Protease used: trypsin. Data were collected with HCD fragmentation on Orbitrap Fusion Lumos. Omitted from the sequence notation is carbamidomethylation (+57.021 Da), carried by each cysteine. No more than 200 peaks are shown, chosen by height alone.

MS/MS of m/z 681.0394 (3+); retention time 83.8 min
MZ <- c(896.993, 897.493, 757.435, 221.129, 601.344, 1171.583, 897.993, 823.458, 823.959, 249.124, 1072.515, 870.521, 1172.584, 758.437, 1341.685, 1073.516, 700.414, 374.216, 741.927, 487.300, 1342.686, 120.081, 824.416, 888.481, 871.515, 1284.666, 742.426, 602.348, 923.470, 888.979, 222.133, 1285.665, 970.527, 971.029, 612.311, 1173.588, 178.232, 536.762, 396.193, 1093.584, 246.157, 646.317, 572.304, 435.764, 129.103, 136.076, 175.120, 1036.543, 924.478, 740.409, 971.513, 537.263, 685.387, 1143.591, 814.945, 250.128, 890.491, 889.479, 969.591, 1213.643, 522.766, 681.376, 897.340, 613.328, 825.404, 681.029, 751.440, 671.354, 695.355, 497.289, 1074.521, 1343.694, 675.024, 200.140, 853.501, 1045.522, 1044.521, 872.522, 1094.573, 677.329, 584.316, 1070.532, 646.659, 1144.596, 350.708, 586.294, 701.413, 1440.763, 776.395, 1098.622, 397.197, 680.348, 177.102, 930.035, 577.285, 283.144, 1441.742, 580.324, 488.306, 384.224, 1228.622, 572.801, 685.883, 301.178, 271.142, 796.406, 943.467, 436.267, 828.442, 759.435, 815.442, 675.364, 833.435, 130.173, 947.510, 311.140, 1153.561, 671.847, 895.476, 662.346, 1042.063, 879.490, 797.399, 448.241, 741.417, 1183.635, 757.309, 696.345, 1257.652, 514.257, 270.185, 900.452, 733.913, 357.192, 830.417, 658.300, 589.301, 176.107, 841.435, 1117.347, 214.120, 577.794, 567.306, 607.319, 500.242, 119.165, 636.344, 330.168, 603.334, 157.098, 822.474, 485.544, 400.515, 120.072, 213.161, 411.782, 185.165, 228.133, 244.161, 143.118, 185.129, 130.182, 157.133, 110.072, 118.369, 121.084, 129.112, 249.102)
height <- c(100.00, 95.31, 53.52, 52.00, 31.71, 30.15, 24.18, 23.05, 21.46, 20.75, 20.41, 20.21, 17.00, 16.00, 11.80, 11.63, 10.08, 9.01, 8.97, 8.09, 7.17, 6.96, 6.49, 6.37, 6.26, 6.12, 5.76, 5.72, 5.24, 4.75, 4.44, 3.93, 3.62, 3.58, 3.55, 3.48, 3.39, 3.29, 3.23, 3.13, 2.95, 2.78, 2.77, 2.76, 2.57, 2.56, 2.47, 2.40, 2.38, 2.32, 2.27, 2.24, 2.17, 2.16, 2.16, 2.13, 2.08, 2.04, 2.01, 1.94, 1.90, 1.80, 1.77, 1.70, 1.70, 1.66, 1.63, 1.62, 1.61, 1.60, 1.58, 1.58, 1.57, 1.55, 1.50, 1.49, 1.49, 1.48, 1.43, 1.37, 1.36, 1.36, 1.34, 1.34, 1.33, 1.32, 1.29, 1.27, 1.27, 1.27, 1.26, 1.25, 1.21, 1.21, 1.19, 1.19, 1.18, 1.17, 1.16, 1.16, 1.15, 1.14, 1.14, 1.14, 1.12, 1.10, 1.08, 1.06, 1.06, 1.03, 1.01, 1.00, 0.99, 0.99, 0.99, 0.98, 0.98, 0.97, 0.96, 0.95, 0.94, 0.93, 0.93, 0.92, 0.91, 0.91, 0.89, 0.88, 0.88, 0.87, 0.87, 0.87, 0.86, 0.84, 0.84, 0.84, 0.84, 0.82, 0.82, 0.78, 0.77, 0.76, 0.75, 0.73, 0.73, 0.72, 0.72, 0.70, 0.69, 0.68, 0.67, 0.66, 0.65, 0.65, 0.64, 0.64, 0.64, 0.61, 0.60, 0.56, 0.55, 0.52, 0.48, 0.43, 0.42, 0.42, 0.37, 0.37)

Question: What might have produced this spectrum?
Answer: TFFYLRDEVLGVNIQAR (confidence 0.99)

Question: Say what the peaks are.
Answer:
y1 175.120
y2 246.157
y3 374.216
y4 487.300
y5 601.344
y5^2 301.178
y6 700.414
y6^2 350.708
y7 757.435
y8 870.521
y8^2 435.764
y9 969.591
y10 1098.622
y12^2 685.387
y13^2 741.927
y14^2 823.458
y15^2 896.993
y16^2 970.527
b2 249.124
b3 396.193
b6 828.442
b7 943.467
b8 1072.515
b8^2 536.762
b9 1171.583
b9^2 586.294
b10 1284.666
b11 1341.685
b11^2 671.354
b12 1440.763
y3-NH3 357.192
y5-NH3 584.316
y7-NH3 740.409
y14-NH3^2 814.945
y15-NH3^2 888.481
b9-H2O^2 577.285
b11-H2O^2 662.346
a2 221.129
a8 1044.521
a9 1143.591
int. GV-CO 129.103
int. GV 157.098
int. VL-CO 185.165
int. NI-CO 200.140
int. VL 213.161
int. VN 214.120
int. NI 228.133
int. VLG 270.185
int. GVN 271.142
int. FY-CO 283.144
int. FY 311.140
int. LGVN 384.224
int. FYLR 580.324
imm(F) 120.081
imm(Y) 136.076
imm(F) M+1 121.084
a2 M+1 222.133
b2 M+1 250.128
b3 M+1 397.197
y8^2 M+1 436.267
y4 M+1 488.306
b8^2 M+1 537.263
y5 M+1 602.348
y12^2 M+1 685.883
y6 M+1 701.413
y7-NH3 M+1 741.417
y13^2 M+1 742.426
y7 M+1 758.437
y7 M+2 759.435
y14-NH3^2 M+1 815.442
y14^2 M+1 823.959
y15-NH3^2 M+1 888.979
y15-NH3^2 M+2 889.479
y15^2 M+1 897.493
y15^2 M+2 897.993
y16^2 M+1 971.029
a8 M+1 1045.522
b8 M+1 1073.516
b8 M+2 1074.521
a9 M+1 1144.596
b9 M+1 1172.584
b9 M+2 1173.588
b10 M+1 1285.665
b11 M+1 1342.686
b11 M+2 1343.694

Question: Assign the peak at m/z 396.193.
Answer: At m/z 396.193 the ion is b3, which denotes the first 3 residues (TFF), charge 1+.